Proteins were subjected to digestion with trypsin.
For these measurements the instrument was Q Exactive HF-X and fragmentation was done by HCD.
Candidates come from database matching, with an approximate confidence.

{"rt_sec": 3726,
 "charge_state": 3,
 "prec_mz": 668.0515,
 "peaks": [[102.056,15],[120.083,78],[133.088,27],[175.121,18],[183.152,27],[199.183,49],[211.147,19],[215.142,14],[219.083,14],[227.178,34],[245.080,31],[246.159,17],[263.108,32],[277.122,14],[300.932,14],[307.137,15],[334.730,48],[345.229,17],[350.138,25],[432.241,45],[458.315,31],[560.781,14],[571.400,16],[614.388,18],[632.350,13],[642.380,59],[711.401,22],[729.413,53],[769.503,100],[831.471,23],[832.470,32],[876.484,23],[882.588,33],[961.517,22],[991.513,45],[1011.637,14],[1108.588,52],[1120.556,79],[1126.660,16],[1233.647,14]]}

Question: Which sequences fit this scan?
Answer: RFGAPISFDELTPLLVAR
Est. probability: 0.99

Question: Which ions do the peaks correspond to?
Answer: 175.121 (y1 +R); 246.159 (y2 +A); 345.229 (y3 +V); 458.315 (y4 +L); 571.400 (y5 +L); 334.730 (y6++ +P); 769.503 (y7 +T); 882.588 (y8 +L); 1011.637 (y9 +E); 1126.660 (y10 +D); 432.241 (b4); 642.380 (b6 +PI); 729.413 (b7 +S); 876.484 (b8 +F); 991.513 (b9 +D); 1120.556 (b10 +E); 560.781 (b10++); 1233.647 (b11 +L); 711.401 (b7-H2O); 614.388 (a6); 183.152 (int(PI-CO)); 199.183 (int(LL-CO)); 211.147 (int(PI)); 215.142 (int(LT)); 227.178 (int(LL)); 245.080 (int(DE)); 263.108 (int(FD)); 350.138 (int(SFD)); 102.056 (immonium E); 120.083 (immonium F)

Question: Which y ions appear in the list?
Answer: y1, y2, y3, y4, y5, y6, y7, y8, y9 and y10.

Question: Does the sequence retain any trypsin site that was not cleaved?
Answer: The enzyme failed to cut after R1, giving a count of 1.